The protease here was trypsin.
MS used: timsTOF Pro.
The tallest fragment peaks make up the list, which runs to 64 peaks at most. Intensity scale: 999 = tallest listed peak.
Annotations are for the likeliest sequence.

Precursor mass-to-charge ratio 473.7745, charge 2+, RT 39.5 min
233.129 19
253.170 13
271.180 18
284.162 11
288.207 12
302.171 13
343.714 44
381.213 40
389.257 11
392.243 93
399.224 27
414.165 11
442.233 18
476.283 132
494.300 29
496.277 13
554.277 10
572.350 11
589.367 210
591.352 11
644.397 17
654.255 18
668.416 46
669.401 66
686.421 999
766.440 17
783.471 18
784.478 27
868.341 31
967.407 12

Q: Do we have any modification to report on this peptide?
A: No modification to report.

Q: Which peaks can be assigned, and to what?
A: 288.207 (y(2)), 389.257 (y(3)), 476.283 (y(4)), 589.367 (y(5)), 686.421 (y(6)), 343.714 (y(6)++), 783.471 (y(7)), 392.243 (y(7)++), 271.180 (y(2)-NH3), 572.350 (y(5)-NH3), 668.416 (y(6)-H2O), 669.401 (y(6)-NH3), 766.440 (y(7)-NH3), 233.129 (a(2)), 284.162 (LST-H2O internal), 302.171 (LST internal), 399.224 (PLST internal), 496.277 (PPLST internal)

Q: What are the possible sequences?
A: YPPLSTIR
Confidence in the match: secure, 99%